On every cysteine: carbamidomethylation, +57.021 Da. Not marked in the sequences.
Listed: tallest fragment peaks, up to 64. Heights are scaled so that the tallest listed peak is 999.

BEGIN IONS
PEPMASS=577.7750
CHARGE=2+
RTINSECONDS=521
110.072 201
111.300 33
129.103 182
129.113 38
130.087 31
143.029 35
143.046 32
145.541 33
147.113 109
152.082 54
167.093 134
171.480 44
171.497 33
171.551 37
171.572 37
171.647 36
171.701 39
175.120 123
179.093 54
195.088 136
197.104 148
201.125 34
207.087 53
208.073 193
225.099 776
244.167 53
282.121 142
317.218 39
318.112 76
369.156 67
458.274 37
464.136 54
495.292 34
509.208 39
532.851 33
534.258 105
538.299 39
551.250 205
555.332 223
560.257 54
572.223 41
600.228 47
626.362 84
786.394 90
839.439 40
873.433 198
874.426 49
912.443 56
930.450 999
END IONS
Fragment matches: y1 (175.120), y4 (458.274), y5 (555.332), y6 (626.362), y7 (786.394), y8 (873.433), y9 (930.450), y10(2+) (534.258), b2 (225.099), b3 (282.121), b4 (369.156), b6 (600.228), y5-NH3 (538.299), y9-H2O (912.443), b2-H2O (207.087), a2 (197.104), a6 (572.223), HG-CO internal (167.093), HG internal (195.088), imm(H) (110.072), imm(R) (129.113)
Suggested sequence: SHGSCAPPVSR [very strong, 99%]
Mods: only the fixed ones; Formula: C46H75N17O16S; Precursor mass error: +4.9 ppm; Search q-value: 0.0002; Source protein: Mitochondrial cardiolipin hydrolase (PLD6, Q8N2A8); Observed mass: 1153.535 Da; Order not fixed by the main ion series: P8-S10

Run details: Biological source: Homo sapiens. Sample details: strain: 293T; material: cell lysate; genotype: FLAG-DDHD2 overexpression; treatment: oleic acid; extract: anti-FLAG immunoprecipitation. The proteins were cleaved with trypsin. MS instrument: Orbitrap Fusion Lumos | fragmentation: HCD.